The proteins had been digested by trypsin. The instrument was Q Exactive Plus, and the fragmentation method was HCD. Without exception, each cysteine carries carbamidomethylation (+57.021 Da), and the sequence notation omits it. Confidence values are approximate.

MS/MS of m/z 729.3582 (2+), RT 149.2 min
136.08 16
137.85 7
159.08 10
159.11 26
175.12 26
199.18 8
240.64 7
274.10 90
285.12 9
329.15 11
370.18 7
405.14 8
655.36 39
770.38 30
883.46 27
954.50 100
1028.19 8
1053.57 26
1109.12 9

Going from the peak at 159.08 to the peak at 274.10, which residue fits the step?
The gap is 115.02, which matches aspartate (D), residue mass 115.03.

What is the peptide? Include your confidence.
SADMVALDGFLYR (prob. 99%)

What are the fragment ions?
954.50 is y8; 274.10 is b3; 655.36 is y5; 770.38 is y6; 883.46 is y7; 175.12 is y1; 1053.57 is y9; 136.08 is Imm-Y; 159.08 is b2; 405.14 is b4

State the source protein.
Kelch repeat and BTB domain-containing protein 11 (Kbtbd11, Q8BNW9), residues 498 to 510.